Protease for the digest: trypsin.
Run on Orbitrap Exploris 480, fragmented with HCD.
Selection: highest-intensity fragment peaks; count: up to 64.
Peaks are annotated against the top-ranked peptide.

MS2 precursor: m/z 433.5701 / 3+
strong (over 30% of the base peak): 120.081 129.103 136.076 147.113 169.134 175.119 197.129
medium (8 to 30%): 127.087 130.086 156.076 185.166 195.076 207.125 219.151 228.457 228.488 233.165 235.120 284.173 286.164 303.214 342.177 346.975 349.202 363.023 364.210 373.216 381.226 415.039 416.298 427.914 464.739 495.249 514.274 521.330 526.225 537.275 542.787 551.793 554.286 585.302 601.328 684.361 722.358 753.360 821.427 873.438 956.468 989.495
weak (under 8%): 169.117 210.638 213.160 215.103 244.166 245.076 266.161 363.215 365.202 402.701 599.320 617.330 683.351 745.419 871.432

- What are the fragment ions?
  * 169.134 = a2
* 129.103 = y1-H2O
* 197.129 = b2
* 147.113 = y1
* 373.216 = y6 2+
* 551.793 = y9 2+
* 130.086 = y1-NH3
* 601.328 = y10 2+
* 381.226 = y3
* 989.495 = y8
* 542.787 = y9-H2O 2+
* 284.173 = y2
* 554.286 = b5
* 495.249 = y8 2+
* 266.161 = y2-H2O
* 363.215 = y3-H2O
* 745.419 = y6

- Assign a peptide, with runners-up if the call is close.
  PVIEDARHPHK
How sure: confident

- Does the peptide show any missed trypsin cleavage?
  The sequence shows 1: after R7.